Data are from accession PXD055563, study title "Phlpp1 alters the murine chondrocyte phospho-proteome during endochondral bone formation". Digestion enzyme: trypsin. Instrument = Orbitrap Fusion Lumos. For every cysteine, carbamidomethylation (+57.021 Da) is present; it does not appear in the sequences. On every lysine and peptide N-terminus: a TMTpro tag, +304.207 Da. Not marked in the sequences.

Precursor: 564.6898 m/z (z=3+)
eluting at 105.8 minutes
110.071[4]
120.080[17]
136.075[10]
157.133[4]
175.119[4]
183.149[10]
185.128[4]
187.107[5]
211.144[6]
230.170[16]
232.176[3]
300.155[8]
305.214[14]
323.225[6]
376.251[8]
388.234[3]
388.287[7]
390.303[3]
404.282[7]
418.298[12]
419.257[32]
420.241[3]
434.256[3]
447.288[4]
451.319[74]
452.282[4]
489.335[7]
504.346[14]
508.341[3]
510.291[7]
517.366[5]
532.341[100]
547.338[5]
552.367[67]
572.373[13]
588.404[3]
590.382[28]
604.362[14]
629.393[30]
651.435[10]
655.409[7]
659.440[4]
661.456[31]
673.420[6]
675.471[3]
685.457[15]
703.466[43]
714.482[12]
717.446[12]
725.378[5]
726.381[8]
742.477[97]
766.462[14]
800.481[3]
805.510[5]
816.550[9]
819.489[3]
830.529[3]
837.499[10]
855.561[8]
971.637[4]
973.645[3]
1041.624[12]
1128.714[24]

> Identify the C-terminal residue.
It is lysine (K).

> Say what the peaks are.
{"y1 +K": 451.319, "y5": 837.499, "y5++": 419.257, "b1 +V": 404.282, "b2 +Q": 532.341, "b3 +P": 629.393, "b4 +L": 742.477, "b5 +L": 855.561, "y5-H2O": 819.489, "a2": 504.346, "a4": 714.482, "int. PL-CO": 183.149, "int. PL": 211.144, "cleaved tag": 305.214}

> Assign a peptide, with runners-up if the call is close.
VQPLLISADK
Estimated confidence: 98%
Probably co-isolated: ALTLIAGSPLK, charge 3, m/z 564.70; its peaks: b2 489.335, b3 590.382, y3 661.456, b4 703.466, y5 805.510, b5 816.550